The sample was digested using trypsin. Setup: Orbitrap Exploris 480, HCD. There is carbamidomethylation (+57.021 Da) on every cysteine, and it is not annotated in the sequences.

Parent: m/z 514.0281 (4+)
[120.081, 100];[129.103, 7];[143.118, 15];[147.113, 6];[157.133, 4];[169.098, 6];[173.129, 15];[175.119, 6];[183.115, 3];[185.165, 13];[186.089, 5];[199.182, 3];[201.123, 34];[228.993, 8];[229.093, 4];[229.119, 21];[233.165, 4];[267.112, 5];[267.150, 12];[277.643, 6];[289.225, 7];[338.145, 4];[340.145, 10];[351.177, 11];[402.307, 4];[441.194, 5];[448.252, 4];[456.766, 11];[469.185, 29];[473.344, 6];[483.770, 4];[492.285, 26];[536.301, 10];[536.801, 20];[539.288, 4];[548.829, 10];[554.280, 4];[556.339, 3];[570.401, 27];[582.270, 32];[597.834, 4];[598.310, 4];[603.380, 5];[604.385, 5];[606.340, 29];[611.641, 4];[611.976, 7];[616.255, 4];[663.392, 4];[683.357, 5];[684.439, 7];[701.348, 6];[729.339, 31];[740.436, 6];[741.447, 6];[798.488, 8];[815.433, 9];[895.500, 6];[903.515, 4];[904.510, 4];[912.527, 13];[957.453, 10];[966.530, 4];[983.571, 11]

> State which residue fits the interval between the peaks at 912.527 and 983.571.
Observed difference: 71.044. Matching residue: alanine (A). Residue mass: 71.037.

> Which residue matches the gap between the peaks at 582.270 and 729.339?
Gap 147.069: phenylalanine (F), residue mass 147.068.

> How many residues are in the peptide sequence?
Peptide length = 18 residues.

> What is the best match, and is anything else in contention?
MAHEIFIDLANNNPALK(+14.02)K [90%]

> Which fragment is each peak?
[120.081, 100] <imm. F>;[129.103, 7] <y1-H2O>;[143.118, 15] <n/a>;[147.113, 6] <y1>;[157.133, 4] <n/a>;[169.098, 6] <PA internal>;[173.129, 15] <n/a>;[175.119, 6] <n/a>;[183.115, 3] <n/a>;[185.165, 13] <n/a>;[186.089, 5] <AN internal>;[199.182, 3] <n/a>;[201.123, 34] <ID-CO internal>;[228.993, 8] <n/a>;[229.093, 4] <NN internal>;[229.119, 21] <ID internal>;[233.165, 4] <n/a>;[267.112, 5] <n/a>;[267.150, 12] <n/a>;[277.643, 6] <n/a>;[289.225, 7] <y2>;[338.145, 4] <AHE internal>;[340.145, 10] <b3>;[351.177, 11] <n/a>;[402.307, 4] <y3>;[441.194, 5] <a4>;[448.252, 4] <y8-NH3++>;[456.766, 11] <y8++>;[469.185, 29] <b4>;[473.344, 6] <y4>;[483.770, 4] <y9-NH3++>;[492.285, 26] <y9++>;[536.301, 10] <n/a>;[536.801, 20] <n/a>;[539.288, 4] <n/a>;[548.829, 10] <y10++>;[554.280, 4] <a5>;[556.339, 3] <n/a>;[570.401, 27] <y5>;[582.270, 32] <b5>;[597.834, 4] <y11-NH3++>;[598.310, 4] <n/a>;[603.380, 5] <n/a>;[604.385, 5] <n/a>;[606.340, 29] <y11++>;[611.641, 4] <n/a>;[611.976, 7] <n/a>;[616.255, 4] <n/a>;[663.392, 4] <n/a>;[683.357, 5] <n/a>;[684.439, 7] <y6>;[701.348, 6] <a6>;[729.339, 31] <b6>;[740.436, 6] <n/a>;[741.447, 6] <n/a>;[798.488, 8] <y7>;[815.433, 9] <n/a>;[895.500, 6] <y8-NH3>;[903.515, 4] <n/a>;[904.510, 4] <n/a>;[912.527, 13] <y8>;[957.453, 10] <b8>;[966.530, 4] <y9-NH3>;[983.571, 11] <y9>

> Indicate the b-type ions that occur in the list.
b3, b4, b5, b6 and b8.

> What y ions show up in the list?
y1, y2, y3, y4, y5, y6, y7, y8, y9, y10 and y11.

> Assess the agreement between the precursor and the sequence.
Error +0.3 ppm vs. calculated m/z 514.0279.

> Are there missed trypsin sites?
No missed cleavages.